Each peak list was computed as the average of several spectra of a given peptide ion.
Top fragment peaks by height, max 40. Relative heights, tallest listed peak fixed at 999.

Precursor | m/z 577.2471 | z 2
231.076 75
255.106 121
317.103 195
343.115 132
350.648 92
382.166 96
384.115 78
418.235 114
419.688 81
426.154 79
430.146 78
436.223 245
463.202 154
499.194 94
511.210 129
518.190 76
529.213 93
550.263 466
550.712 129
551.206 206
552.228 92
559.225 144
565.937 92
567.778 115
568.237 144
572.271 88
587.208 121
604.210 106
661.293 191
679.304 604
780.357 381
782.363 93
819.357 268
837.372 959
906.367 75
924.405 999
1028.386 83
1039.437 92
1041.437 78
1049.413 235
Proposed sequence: NDSGTENFNR (0.99)
Mods: none
Elemental formula: C45H68N16O20
Calculated monoisotopic mass: 1152.4796 Da
Explained intensity: 63%
Order not shown by the fragments: F8-R10
Ion assignments: {"317.10": "b3", "382.17": "y6-NH3(2+)", "436.22": "y3", "511.21": "y9-H2O(2+)", "550.26": "y4", "568.24": "precursor-H2O(2+)", "604.21": "b6", "661.29": "y5-H2O", "679.30": "y5", "780.36": "y6", "819.36": "y7-H2O", "837.37": "y7", "924.41": "y8", "1039.44": "y9"}

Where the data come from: The sample material stems from Zea mays. The fragmentation method was CID.